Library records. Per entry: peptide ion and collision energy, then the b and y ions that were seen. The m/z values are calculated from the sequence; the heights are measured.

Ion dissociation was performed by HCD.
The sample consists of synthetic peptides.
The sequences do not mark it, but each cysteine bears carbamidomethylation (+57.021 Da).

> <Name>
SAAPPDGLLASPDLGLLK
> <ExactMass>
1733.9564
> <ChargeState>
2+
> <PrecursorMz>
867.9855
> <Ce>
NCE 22
m/z, интенсивность, отнесение
147.113, 0.10, y1
230.114, 0.05, b3
260.197, 0.09, y2
327.166, 1.00, b4
539.246, 0.20, b6
543.386, 0.22, y5
596.267, 0.06, b7
704.906, 0.39, y14(2+)
709.352, 0.25, b8
753.432, 0.84, y15(2+)
755.466, 0.26, y7
788.951, 0.08, y16(2+)
822.436, 0.36, b9
842.498, 0.39, y8
893.473, 0.22, b10
913.535, 0.44, y9
980.505, 0.13, b11
1026.619, 0.26, y10
1192.584, 0.13, b13
1196.725, 0.20, y12
1408.805, 0.76, y14
$$$$

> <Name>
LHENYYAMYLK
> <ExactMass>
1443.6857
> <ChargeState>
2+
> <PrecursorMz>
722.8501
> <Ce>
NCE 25
m/z, интенсивность, отнесение
147.113, 0.09, y1
251.150, 0.60, b2
260.197, 0.08, y2
380.193, 0.19, b3
423.260, 0.08, y3
446.203, 0.01, b7(2+)
494.236, 0.03, b4
511.724, 0.01, b8(2+)
554.301, 0.05, y4
593.255, 0.03, b9(2+)
625.338, 0.05, y5
649.797, 0.01, b10(2+)
657.299, 0.08, b5
666.308, 1.00, y10(2+)
788.401, 0.10, y6
820.362, 0.03, b6
891.400, 0.08, b7
951.464, 0.08, y7
1022.440, 0.13, b8
1065.507, 0.25, y8
1185.503, 0.13, b9
1194.550, 0.81, y9
1298.587, 0.07, b10
$$$$

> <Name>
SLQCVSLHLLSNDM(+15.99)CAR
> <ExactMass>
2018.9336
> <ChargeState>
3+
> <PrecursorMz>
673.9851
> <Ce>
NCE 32
m/z, интенсивность, отнесение
175.119, 0.31, y1
201.123, 1.00, b2
246.156, 0.09, y2
277.115, 0.06, y4(2+)
329.182, 0.31, b3
334.628, 0.03, y5(2+)
391.650, 0.03, y6(2+)
406.187, 0.15, y3
435.166, 0.03, y7(2+)
463.232, 0.09, b8(2+)
489.213, 0.34, b4
553.222, 0.37, y4
588.281, 0.07, b5
616.779, 0.46, y10(2+)
668.249, 0.22, y5
673.321, 0.12, y11(2+)
716.837, 0.38, y12(2+)
734.367, 0.17, b13(2+)
766.371, 0.31, y13(2+)
782.292, 0.27, y6
846.387, 0.85, y14(2+)
869.324, 0.98, y7
910.416, 0.39, y15(2+)
925.456, 0.07, b8
982.408, 0.88, y8
1038.540, 0.07, b9
1095.492, 0.52, y9
1232.551, 0.23, y10
1345.635, 0.05, y11
1432.667, 0.09, y12
$$$$

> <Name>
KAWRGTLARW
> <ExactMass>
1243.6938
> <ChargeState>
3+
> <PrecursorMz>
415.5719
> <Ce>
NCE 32
m/z, интенсивность, отнесение
205.097, 0.12, y1
430.248, 0.15, y7(2+)
432.235, 0.04, y3
523.288, 0.27, y8(2+)
545.319, 0.03, y4
558.807, 1.00, y9(2+)
646.367, 0.03, y5
703.389, 0.13, y6
$$$$

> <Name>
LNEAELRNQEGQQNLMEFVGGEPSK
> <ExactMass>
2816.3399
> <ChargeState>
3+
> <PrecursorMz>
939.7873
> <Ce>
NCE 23
m/z, интенсивность, отнесение
147.113, 0.06, y1
228.134, 0.35, b2
234.145, 0.05, y2
331.198, 0.80, y3
357.177, 0.23, b3
428.214, 0.10, b4
460.240, 0.06, y4
517.262, 0.18, y5
534.775, 0.04, b9(2+)
557.257, 0.10, b5
574.283, 0.83, y6
599.297, 0.10, b10(2+)
627.807, 0.06, b11(2+)
654.319, 0.03, y12(2+)
670.341, 0.08, b6
673.352, 0.36, y7
691.837, 0.18, b12(2+)
718.348, 0.10, y13(2+)
755.866, 0.40, b13(2+)
782.377, 0.05, y14(2+)
810.888, 0.05, y15(2+)
812.887, 0.57, b14(2+)
820.420, 0.55, y8
826.442, 0.19, b7
869.429, 0.90, b15(2+)
875.409, 0.07, y16(2+)
934.950, 0.12, b16(2+)
949.463, 0.76, y9
996.460, 0.04, y18(2+)
999.471, 0.18, b17(2+)
1068.543, 0.19, b9
1073.005, 0.10, b18(2+)
1074.511, 0.14, y19(2+)
1080.503, 1.00, y10
1122.539, 0.13, b19(2+)
1131.053, 0.15, y20(2+)
1193.587, 0.24, y11
1195.574, 0.17, y21(2+)
1197.586, 0.24, b10
1231.092, 0.18, y22(2+)
1244.082, 0.09, b22(2+)
1254.607, 0.08, b11
1295.614, 0.21, y23(2+)
1307.630, 0.27, y12
1352.635, 0.05, y24(2+)
1382.666, 0.18, b12
1435.689, 0.09, y13
1510.724, 0.06, b13
$$$$

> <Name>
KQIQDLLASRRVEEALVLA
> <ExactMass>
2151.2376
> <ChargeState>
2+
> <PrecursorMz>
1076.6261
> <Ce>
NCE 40
m/z, интенсивность, отнесение
203.139, 0.28, y2
257.161, 0.44, b2
370.245, 0.39, b3
498.303, 0.11, b4
613.330, 0.43, b5
655.389, 0.34, b11(2+)
726.414, 0.12, b6
769.444, 0.44, b13(2+)
770.464, 1.00, y14(2+)
827.978, 0.05, y15(2+)
833.965, 0.60, b14(2+)
839.499, 0.15, b7
869.484, 0.41, b15(2+)
892.007, 0.07, y16(2+)
910.536, 0.06, b8
926.026, 0.38, b16(2+)
948.549, 0.09, y17(2+)
975.560, 0.22, b17(2+)
999.583, 0.14, y9
1012.579, 0.18, y18(2+)
1032.102, 0.12, b18(2+)
1153.669, 0.06, b10
$$$$

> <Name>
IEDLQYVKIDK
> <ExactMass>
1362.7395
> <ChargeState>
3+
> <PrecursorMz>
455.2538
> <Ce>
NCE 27
m/z, интенсивность, отнесение
147.113, 0.16, y1
243.134, 0.26, b2
262.140, 0.09, y2
358.161, 0.08, b3
375.224, 0.09, y3
383.229, 0.02, y6(2+)
447.258, 0.16, y7(2+)
471.245, 0.01, b4
503.319, 0.12, y4
503.800, 0.21, y8(2+)
561.314, 0.86, y9(2+)
599.304, 0.03, b5
602.387, 0.11, y5
609.324, 0.04, b10(2+)
625.835, 1.00, y10(2+)
765.451, 0.23, y6
893.509, 0.10, y7
$$$$

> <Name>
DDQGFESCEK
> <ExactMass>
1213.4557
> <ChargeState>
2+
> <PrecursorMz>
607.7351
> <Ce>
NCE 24
m/z, интенсивность, отнесение
147.113, 0.09, y1
231.061, 0.25, b2
276.155, 0.02, y2
359.120, 0.19, b3
416.141, 0.16, b4
436.186, 0.11, y3
492.708, 0.29, y8(2+)
523.218, 0.34, y4
550.222, 0.02, y9(2+)
563.210, 0.07, b5
652.261, 0.50, y5
692.252, 0.05, b6
799.329, 0.31, y6
856.351, 1.00, y7
984.409, 0.09, y8
$$$$

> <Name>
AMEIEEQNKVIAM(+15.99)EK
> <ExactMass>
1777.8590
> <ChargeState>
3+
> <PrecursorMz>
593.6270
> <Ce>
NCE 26
m/z, интенсивность, отнесение
147.113, 0.02, y1
203.085, 0.21, b2
276.155, 0.01, y2
304.160, 0.01, y5(2+)
332.127, 0.13, b3
423.191, 0.01, y3
445.212, 0.01, b4
474.763, 0.01, y8(2+)
494.228, 0.07, y4
537.250, 0.01, b9(2+)
538.792, 0.02, y9(2+)
574.254, 0.01, b5
603.313, 0.10, y10(2+)
607.312, 0.10, y5
667.835, 0.31, y11(2+)
706.380, 0.05, y6
724.377, 0.50, y12(2+)
788.898, 1.00, y13(2+)
854.418, 0.06, y14(2+)
948.518, 0.01, y8
$$$$